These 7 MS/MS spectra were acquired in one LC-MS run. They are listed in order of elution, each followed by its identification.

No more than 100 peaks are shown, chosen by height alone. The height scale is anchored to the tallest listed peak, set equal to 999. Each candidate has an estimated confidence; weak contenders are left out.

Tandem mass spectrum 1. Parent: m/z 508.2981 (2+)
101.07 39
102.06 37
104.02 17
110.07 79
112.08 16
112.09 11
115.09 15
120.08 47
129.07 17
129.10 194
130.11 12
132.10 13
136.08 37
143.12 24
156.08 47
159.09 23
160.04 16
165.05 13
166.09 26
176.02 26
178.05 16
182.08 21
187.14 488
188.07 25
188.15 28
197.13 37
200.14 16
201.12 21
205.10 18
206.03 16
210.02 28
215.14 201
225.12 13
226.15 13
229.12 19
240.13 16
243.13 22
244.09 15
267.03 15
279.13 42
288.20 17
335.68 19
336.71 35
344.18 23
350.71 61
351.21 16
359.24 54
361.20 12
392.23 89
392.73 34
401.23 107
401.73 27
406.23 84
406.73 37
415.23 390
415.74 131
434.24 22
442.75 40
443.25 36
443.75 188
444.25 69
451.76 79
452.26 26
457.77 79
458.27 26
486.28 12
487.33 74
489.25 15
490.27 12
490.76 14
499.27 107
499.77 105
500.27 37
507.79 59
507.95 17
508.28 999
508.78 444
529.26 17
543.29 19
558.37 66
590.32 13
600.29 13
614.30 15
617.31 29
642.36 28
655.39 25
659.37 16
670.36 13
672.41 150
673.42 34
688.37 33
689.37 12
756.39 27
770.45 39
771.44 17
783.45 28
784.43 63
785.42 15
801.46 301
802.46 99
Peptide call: TLENAKARL
Probability: 99%
Modified residues: none; Chemical formula: C43H78N14O14; Precursor mass error: -0.5 ppm; Explained intensity: 35%; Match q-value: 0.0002; Neutral mass: 1014.582 Da; Order taken from the database: none
Peak assignments: 187.14 (a2), 801.46 (y7), 215.14 (b2), 672.41 (y6), 401.23 (y7^2+), 802.46 (y7 isotope), 392.23 (y7-H2O^2+), 457.77 (y8^2+), 487.33 (y4), 558.37 (y5), 784.43 (y7-NH3), 359.24 (y3), 442.75 (b8^2+), 102.06 (E immonium), 197.13 (b2-H2O), 336.71 (y6^2+), 673.42 (y6 isotope), 392.73 (y7-H2O^2+ isotope), 188.15 (a2 isotope), 783.45 (y7-H2O), 401.73 (y7^2+ isotope), 458.27 (y8^2+ isotope), 655.39 (y6-NH3), 344.18 (b3), 243.13 (internal LE), 434.24 (b8-NH3^2+), 529.26 (b5), 288.20 (y2), 200.14 (internal AK), 244.09 (internal EN), 225.12 (internal LE-H2O), 132.10 (y1), 112.09 (R-NH3 immonium)

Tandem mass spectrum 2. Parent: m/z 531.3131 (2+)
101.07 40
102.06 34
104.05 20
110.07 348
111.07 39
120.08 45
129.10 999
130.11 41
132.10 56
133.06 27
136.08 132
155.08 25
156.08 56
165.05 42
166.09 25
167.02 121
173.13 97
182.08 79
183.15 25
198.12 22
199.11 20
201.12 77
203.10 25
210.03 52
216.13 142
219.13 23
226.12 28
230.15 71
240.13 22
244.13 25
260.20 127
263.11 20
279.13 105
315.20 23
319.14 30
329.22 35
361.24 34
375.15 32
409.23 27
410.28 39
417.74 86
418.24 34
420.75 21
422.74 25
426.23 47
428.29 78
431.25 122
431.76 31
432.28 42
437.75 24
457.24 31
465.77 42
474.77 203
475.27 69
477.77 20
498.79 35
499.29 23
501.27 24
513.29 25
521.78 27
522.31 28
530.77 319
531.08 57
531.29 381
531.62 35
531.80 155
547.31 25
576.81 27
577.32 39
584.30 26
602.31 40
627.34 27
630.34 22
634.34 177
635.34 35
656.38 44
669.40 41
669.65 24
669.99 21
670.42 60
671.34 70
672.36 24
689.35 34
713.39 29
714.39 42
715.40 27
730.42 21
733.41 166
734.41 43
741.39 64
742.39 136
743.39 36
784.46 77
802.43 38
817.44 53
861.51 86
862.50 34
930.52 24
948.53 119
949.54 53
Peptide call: ISKVSDATKL
Probability: 99%
Modified residues: none; Chemical formula: C46H84N12O16; Precursor mass error: -1.1 ppm; Explained intensity: 28%; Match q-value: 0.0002; Neutral mass: 1060.612 Da; Order taken from the database: none
Peak assignments: 474.77 (y9^2+), 634.34 (y6), 733.41 (y7), 260.20 (y2), 431.25 (y8^2+), 948.53 (y9), 173.13 (a2), 861.51 (y8), 428.29 (b4), 201.12 (b2), 475.27 (y9^2+ isotope), 132.10 (y1), 949.54 (y9 isotope), 734.41 (y7 isotope), 432.28 (y4), 465.77 (b9^2+), 410.28 (b4-H2O), 802.43 (b8), 329.22 (b3), 635.34 (y6 isotope), 361.24 (y3), 375.15 (internal SDAT), 431.76 (y8^2+ isotope), 522.31 (p-H2O^2+), 547.31 (y5), 422.74 (y8-NH3^2+), 930.52 (b9), 315.20 (internal SKV), 630.34 (b6)

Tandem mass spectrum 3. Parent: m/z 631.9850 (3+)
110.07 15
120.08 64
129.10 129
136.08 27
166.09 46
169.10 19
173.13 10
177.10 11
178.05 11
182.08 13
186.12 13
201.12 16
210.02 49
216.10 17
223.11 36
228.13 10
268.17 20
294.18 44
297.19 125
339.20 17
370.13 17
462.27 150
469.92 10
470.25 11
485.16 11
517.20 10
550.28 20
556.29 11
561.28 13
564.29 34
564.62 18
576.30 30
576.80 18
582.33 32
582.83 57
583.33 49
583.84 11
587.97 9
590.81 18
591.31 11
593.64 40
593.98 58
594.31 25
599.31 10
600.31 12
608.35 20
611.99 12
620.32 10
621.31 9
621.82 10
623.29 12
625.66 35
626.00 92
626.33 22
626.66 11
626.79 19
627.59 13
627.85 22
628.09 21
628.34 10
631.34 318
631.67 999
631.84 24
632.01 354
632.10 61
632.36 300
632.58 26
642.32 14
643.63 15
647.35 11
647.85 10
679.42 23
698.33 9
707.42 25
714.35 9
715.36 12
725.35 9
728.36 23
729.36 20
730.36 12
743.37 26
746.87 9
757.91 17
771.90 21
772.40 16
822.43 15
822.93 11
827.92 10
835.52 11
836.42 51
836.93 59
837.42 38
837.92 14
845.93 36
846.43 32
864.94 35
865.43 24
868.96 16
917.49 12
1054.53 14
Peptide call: SRPETATPPSRPPPAEGF
Probability: 90%
Modified residues: none; Chemical formula: C83H128N24O27; Precursor mass error: -2.6 ppm; Explained intensity: 13%; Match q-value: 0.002; Neutral mass: 1892.933 Da; Order taken from the database: S1-A6, P9-R11, P12-A15
Peak assignments: 120.08 (F immonium), 836.93 (b16^2+ isotope), 836.42 (b16^2+), 166.09 (y1), 837.42 (b16^2+ 2nd isotope), 223.11 (y2), 864.94 (b17^2+), 576.30 (y11^2+), 743.37 (b7), 865.43 (b17^2+ isotope), 771.90 (b15^2+), 576.80 (y11^2+ isotope), 590.81 (b11^2+), 772.40 (b15^2+ isotope), 642.32 (b6), 1054.53 (y10), 837.92 (b16^2+ 3rd isotope), 591.31 (b11^2+ isotope), 827.92 (b16-NH3^2+), 714.35 (y7), 725.35 (b7-H2O)

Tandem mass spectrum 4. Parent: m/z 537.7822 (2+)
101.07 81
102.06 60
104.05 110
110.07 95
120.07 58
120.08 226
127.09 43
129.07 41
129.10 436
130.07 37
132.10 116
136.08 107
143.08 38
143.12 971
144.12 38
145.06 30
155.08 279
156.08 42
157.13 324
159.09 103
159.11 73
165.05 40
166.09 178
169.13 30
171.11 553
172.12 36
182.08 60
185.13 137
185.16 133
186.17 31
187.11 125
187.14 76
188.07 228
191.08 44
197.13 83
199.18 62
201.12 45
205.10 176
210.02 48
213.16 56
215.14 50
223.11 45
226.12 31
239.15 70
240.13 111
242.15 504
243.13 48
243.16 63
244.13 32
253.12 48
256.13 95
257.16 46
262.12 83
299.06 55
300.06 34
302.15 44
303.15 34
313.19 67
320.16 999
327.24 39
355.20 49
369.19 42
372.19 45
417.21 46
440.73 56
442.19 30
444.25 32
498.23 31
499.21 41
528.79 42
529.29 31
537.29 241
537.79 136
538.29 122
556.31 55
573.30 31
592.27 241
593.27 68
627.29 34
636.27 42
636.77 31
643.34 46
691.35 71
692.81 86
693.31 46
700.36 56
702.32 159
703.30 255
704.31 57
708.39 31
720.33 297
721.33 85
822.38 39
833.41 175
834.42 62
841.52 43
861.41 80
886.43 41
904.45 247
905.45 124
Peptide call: GIAIQKDSGW
Probability: 99%
Modified residues: none; Chemical formula: C48H75N13O15; Precursor mass error: -0.7 ppm; Explained intensity: 40%; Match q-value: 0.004; Neutral mass: 1073.550 Da; Order taken from the database: G1-I2, K6-S8
Peak assignments: 143.12 (a2), 171.11 (b2), 242.15 (b3), 720.33 (y6), 703.30 (y6-NH3), 904.45 (y8), 592.27 (y5), 205.10 (y1), 833.41 (y7), 702.32 (y6-H2O), 905.45 (y8 isotope), 159.09 (W immonium), 721.33 (y6 isotope), 262.12 (y2), 101.07 (Q immonium), 593.27 (y5 isotope), 313.19 (internal AIQ), 834.42 (y7 isotope), 704.31 (y6-NH3 isotope), 355.20 (b7-NH3^2+), 417.21 (y7^2+), 372.19 (internal QKD), 886.43 (y8-H2O), 144.12 (a2 isotope), 172.12 (b2 isotope)

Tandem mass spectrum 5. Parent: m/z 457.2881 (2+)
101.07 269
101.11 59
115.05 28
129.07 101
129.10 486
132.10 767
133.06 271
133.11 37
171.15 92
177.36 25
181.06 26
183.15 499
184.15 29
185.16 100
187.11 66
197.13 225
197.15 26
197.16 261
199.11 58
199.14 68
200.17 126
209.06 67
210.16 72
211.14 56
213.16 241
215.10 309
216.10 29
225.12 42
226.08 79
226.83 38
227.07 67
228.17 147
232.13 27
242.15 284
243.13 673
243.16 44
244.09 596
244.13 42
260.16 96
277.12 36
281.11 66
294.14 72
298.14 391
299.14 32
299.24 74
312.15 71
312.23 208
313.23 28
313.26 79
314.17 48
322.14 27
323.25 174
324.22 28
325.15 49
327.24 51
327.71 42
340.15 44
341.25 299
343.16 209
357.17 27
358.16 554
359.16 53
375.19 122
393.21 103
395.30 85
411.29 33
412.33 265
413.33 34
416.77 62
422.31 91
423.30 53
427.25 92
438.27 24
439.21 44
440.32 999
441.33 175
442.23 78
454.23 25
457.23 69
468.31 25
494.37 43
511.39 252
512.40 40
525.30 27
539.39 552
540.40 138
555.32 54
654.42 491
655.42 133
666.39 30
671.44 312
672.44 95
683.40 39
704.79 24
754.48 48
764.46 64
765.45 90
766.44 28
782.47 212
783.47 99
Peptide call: KVLVVDQL
Probability: 99%
Modified residues: none; Chemical formula: C42H76N10O12; Precursor mass error: -3.0 ppm; Explained intensity: 68%; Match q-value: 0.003; Neutral mass: 912.562 Da; Order taken from the database: K1-V2
Peak assignments: 440.32 (b4), 132.10 (y1), 243.13 (y2-NH3), 244.09 (internal DQ), 358.16 (y3-NH3), 539.39 (b5), 654.42 (b6), 215.10 (internal VD), 341.25 (b3), 242.15 (y2-H2O), 101.07 (Q immonium), 412.33 (a4), 511.39 (a5), 213.16 (internal VL), 782.47 (b7), 343.16 (internal VDQ), 312.23 (internal VLV), 441.33 (b4 isotope), 323.25 (b3-H2O), 228.17 (b2), 540.40 (b5 isotope), 655.42 (b6 isotope), 200.17 (a2), 375.19 (y3), 185.16 (internal VL-CO), 783.47 (b7 isotope), 260.16 (y2), 171.15 (internal VV-CO), 427.25 (internal LVVD), 422.31 (b4-H2O), 765.45 (b7-NH3), 313.26 (a3), 442.23 (internal VVDQ), 210.16 (b2-H2O), 199.14 (internal VV), 187.11 (internal VD-CO), 101.11 (a1), 211.14 (b2-NH3), 359.16 (y3-NH3 isotope), 423.30 (b4-NH3), 754.48 (a7), 314.17 (internal VVD), 327.71 (b6^2+), 512.40 (a5 isotope), 133.11 (y1 isotope), 413.33 (a4 isotope), 411.29 (internal VLVV), 216.10 (internal DQ-CO), 313.23 (internal VLV isotope), 324.22 (b3-NH3)

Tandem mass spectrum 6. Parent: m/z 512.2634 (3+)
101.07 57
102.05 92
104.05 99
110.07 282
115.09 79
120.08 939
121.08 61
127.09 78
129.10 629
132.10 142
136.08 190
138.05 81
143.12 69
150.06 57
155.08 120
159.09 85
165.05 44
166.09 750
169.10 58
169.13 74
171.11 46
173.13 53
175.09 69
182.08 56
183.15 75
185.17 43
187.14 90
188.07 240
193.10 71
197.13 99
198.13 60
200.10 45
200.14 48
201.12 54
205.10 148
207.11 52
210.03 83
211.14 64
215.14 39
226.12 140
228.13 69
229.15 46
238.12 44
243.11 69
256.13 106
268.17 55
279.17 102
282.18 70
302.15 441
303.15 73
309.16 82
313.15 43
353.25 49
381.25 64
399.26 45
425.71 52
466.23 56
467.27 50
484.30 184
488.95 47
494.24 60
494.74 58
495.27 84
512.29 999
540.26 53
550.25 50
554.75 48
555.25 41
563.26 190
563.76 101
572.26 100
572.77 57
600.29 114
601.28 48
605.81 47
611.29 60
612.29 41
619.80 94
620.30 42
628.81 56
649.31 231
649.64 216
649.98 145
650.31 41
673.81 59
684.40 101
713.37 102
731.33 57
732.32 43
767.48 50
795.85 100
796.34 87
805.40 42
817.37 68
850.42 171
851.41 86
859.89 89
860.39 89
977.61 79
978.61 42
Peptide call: KKDSEDNPQTLLF
Probability: 90%
Modified residues: none; Chemical formula: C67H107N17O24; Precursor mass error: +0.6 ppm; Explained intensity: 29%; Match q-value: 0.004; Neutral mass: 1533.768 Da; Order taken from the database: D3-N7, P8-T10
Peak assignments: 120.08 (F immonium), 166.09 (y1), 129.10 (b2^2+), 563.26 (b10-H2O^2+), 279.17 (y2), 563.76 (b10-H2O^2+ isotope), 572.26 (b10^2+), 619.80 (b11-H2O^2+), 102.05 (E immonium), 817.37 (b7), 121.08 (F immonium isotope), 572.77 (b10^2+ isotope), 101.07 (Q immonium), 628.81 (b11^2+), 620.30 (b11-H2O^2+ isotope)

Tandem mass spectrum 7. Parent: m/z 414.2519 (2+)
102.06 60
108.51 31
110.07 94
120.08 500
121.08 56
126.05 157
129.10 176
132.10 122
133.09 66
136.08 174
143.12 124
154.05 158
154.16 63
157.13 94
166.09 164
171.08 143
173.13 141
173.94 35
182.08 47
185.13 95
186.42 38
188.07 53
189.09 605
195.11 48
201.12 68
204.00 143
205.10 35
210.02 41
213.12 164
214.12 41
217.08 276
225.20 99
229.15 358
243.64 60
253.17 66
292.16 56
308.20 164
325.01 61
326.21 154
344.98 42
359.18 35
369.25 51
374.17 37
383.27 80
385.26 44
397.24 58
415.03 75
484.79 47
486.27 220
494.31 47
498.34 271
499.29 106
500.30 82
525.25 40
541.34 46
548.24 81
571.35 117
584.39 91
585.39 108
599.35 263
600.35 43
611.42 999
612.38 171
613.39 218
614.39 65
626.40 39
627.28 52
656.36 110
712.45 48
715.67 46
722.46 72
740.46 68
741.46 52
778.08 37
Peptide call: SEIRLPL
Probability: 99%
Modified residues: none; Chemical formula: C37H66N10O11; Precursor mass error: -2.4 ppm; Explained intensity: 41%; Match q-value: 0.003; Neutral mass: 826.489 Da; Order taken from the database: none
Peak assignments: 611.42 (y5), 189.09 (a2), 229.15 (y2), 217.08 (b2), 498.34 (y4), 599.35 (b5), 486.27 (b4), 132.10 (y1), 571.35 (a5), 383.27 (internal IRL), 722.46 (y6-H2O), 740.46 (y6), 243.64 (b4^2+), 102.06 (E immonium), 741.46 (y6 isotope), 600.35 (b5 isotope)

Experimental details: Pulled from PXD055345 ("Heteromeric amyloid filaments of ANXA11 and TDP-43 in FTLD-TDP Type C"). The sample derives from Homo sapiens. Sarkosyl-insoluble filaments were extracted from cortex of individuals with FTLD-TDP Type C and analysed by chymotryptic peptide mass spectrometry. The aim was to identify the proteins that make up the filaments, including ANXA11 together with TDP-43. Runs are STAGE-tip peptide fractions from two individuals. Experimental condition: material: prefrontal cortex, sarkosyl-insoluble filament extract; clinical group: FTLD-TDP type C; extract: sarkosyl-insoluble, chymotrypsin digest; fraction: 2. The proteins were cleaved with chymotrypsin. Instrument and fragmentation method: Q Exactive Plus, HCD.